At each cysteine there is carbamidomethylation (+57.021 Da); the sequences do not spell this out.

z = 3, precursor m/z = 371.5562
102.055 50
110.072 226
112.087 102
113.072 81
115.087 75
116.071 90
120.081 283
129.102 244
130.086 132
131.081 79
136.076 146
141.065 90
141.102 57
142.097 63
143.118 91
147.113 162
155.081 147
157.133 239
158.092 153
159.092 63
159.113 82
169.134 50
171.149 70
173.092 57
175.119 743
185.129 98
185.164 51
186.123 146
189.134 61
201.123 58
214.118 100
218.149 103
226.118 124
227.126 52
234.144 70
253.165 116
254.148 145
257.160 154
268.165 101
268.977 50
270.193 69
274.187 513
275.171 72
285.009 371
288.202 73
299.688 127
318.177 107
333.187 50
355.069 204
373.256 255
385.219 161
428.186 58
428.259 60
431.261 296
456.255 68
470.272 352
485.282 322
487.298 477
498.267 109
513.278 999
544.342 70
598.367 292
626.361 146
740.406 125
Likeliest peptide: LRDAGLNVVR 0.99
Modifications: none
Molecular formula: C47H85N17O14
Calculated mass: 1111.6462 Da
Precursor error: +0.5 ppm
Bonds covered: 8 of 9
Source protein: Pyruvate kinase (ace-8, Q7RVA8)
Location: 53-62
Order not shown by the fragments: L1-R2
Fragment annotation:
112.087: immonium R-NH3
158.092: y1-NH3
175.119: y1
186.123: int NV-CO
214.118: int NV
253.165: b2-NH3
257.160: y2-NH3
270.193: b2
274.187: y2
373.256: y3
385.219: b3
428.259: a4
456.255: b4
470.272: y4-NH3
485.282: a5
487.298: y4
513.278: b5
598.367: a6
626.361: b6
740.406: b7

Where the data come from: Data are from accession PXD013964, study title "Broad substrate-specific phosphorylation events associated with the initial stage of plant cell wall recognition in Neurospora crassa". Sample origin: Neurospora crassa. Recorded for this sample: strain: FGSC 2489; genotype: wild type; medium: Vogel's salts, pre-grown on 2% sucrose; treatment: glucomannodextrins; dose: 2 mM; time: 2 minute. The peptides come from proteins digested with trypsin. Instrument for these spectra: Q Exactive.